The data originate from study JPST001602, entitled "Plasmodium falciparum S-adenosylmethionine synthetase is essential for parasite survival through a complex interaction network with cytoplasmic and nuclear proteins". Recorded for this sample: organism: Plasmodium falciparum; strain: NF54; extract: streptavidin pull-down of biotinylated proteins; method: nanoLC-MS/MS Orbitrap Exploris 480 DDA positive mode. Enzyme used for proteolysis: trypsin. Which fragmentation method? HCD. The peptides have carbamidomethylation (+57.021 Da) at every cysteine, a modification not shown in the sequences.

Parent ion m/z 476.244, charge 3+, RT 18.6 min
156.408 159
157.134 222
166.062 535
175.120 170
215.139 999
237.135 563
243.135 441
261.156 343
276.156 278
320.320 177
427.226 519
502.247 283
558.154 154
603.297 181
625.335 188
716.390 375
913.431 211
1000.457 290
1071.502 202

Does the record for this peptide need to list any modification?
None to report.

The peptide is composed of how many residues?
12 amino acid residues.

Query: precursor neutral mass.
Result 1425.710 Da; calc: (m/z − 1.00728) × 3.

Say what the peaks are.
215.139 → a2
243.135 → b2
261.156 → y2
625.335 → y5
913.431 → y7
1000.457 → y8
1071.502 → y9

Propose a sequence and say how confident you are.
LEIASCQNHLNK
Confidence: 0.99